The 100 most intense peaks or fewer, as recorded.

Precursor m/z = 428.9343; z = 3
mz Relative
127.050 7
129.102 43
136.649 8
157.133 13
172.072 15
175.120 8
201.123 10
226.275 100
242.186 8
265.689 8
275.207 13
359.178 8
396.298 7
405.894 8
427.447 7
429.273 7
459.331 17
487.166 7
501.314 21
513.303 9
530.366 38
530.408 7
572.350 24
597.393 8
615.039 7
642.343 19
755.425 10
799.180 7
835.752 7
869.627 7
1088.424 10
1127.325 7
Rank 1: KAIEAELAALKK
Certainty: 90%
Explained intensity: 33%
Backbone bonds with an ion: 5 of 11
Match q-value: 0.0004
Precursor neutral mass: 1283.781 Da
Order not shown by the fragments: K1-A5, A9-L10
Marked peaks: y1-H2O at 129.102; y5 at 530.366; b6 at 642.343; y4 at 459.331; y2 at 275.207; b7 at 755.425; b5 at 513.303; y5(2+) at 265.689

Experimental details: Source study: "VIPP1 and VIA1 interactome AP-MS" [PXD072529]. Organisms in this study: Synechocystis sp. PCC 6803 and Chlamydomonas reinhardtii. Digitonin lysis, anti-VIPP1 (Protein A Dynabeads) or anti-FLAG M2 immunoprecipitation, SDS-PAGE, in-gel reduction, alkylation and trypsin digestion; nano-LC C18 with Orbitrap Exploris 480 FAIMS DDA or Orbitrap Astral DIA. The peptides come from proteins digested with trypsin. Peptides were fragmented with HCD.